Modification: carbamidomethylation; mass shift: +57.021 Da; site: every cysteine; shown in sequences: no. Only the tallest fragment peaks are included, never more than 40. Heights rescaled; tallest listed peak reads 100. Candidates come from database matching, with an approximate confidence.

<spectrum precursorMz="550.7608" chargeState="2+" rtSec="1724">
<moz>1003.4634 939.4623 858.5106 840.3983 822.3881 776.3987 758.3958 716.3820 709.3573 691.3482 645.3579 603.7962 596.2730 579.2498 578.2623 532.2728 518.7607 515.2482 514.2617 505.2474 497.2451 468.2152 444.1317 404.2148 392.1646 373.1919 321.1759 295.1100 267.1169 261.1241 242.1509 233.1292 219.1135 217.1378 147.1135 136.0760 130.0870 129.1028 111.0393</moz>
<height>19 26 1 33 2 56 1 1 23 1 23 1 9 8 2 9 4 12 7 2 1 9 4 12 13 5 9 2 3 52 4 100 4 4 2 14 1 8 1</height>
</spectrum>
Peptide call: PYMIQM(ox)SSK, 99%
Chemical formula: C47H77N11O15S2 | Share of listed intensity explained: 92% | Backbone bonds with an ion: 7 of 8 | Protein: Tyrosine aminotransferase (TAT, P17735) | Location: 3-11 | Organism: Homo sapiens | Precursor neutral mass: 1099.507 Da
Annotation: y1 147.1135, y3 321.1759, y4 468.2152, y5 596.2730, y6 709.3573, y7 840.3983, y8 1003.4634, b2 261.1241, b3 392.1646, b4 505.2474, y1-H2O 129.1028, y1-NH3 130.0870, y4-CH4SO 404.2148, y5-CH4SO 532.2728, y5-H2O 578.2623, y5-NH3 579.2498, y6-CH4SO 645.3579, y6-H2O 691.3482, y7-CH4SO 776.3987, y7-H2O 822.3881, y8-CH4SO 939.4623, a2 233.1292, p-CH4SO^2+ 518.7607, internal-IQ 242.1509, internal-YM-CO 267.1169, internal-YM 295.1100, internal-MIQ 373.1919, imm(Y) 136.0760

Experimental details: Sample origin: Homo sapiens. The fragments were produced by HCD.